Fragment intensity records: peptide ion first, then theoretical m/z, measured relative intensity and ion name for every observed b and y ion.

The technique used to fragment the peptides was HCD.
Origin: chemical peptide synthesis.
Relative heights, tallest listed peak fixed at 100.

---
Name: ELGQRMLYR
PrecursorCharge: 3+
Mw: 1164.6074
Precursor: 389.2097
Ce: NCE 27
Mz: [175.119, 243.134, 338.182, 369.708, 433.737, 451.266, 462.248, 518.790, 582.307]
height: [9, 1, 12, 12, 8, 9, 100, 8, 5]
ion: ["y1", "b2", "y2", "y5++", "y6++", "y3", "y7++", "y8++", "y4"]

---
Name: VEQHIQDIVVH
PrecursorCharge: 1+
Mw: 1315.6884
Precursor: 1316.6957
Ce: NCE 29
Mz: [156.077, 255.145, 354.214, 357.177, 467.298, 494.236, 582.325, 607.320, 710.383, 735.378, 823.467, 850.405, 960.526, 963.489, 1062.558, 1088.585, 1161.626, 1217.627]
height: [2, 4, 3, 3, 3, 30, 2, 49, 17, 27, 10, 73, 8, 85, 100, 6, 82, 2]
ion: ["y1", "y2", "y3", "b3", "y4", "b4", "y5", "b5", "y6", "b6", "y7", "b7", "y8", "b8", "b9", "y9", "b10", "y10"]

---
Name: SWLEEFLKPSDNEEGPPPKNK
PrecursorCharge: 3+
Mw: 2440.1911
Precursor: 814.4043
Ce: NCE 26
Mz: [147.113, 261.156, 274.119, 340.708, 369.219, 387.203, 389.251, 433.740, 486.303, 516.245, 555.283, 583.356, 609.314, 645.288, 656.312, 680.409, 704.839, 737.430, 768.886, 788.370, 792.356, 825.428, 866.473, 898.963, 905.440, 963.484, 995.516, 1028.005, 1084.547, 1109.559, 1148.050, 1224.585, 1311.618, 1408.670, 1536.765]
height: [4, 7, 100, 7, 6, 18, 3, 4, 7, 7, 7, 12, 2, 7, 2, 20, 29, 26, 28, 2, 6, 15, 9, 20, 6, 27, 2, 60, 63, 6, 2, 2, 3, 29, 2]
ion: ["y1", "y2", "b2", "y6++", "y7++", "b3", "y3", "y8++", "y4", "b4", "y10++", "y5", "b10++", "b5", "y12++", "y6", "y13++", "y7", "y14++", "b13++", "b6", "y15++", "y8", "y16++", "b7", "y17++", "y9", "y18++", "y19++", "y10", "b20++", "y11", "y12", "y13", "y14"]

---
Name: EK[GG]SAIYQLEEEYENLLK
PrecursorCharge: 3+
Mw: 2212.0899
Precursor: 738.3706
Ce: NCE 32
Mz: [147.113, 260.197, 372.188, 373.281, 390.219, 403.706, 467.735, 487.324, 524.277, 530.257, 616.366, 643.341, 779.430, 806.404, 908.472, 934.463, 1037.515, 1047.547, 1166.558, 1176.589, 1279.642]
height: [45, 44, 31, 16, 15, 11, 27, 34, 7, 10, 41, 100, 84, 58, 68, 86, 100, 13, 79, 11, 47]
ion: ["y1", "y2", "b2", "y3", "y6++", "b6++", "b7++", "y4", "b8++", "b4", "y5", "b5", "y6", "b6", "y7", "b7", "y8", "b8", "y9", "b9", "y10"]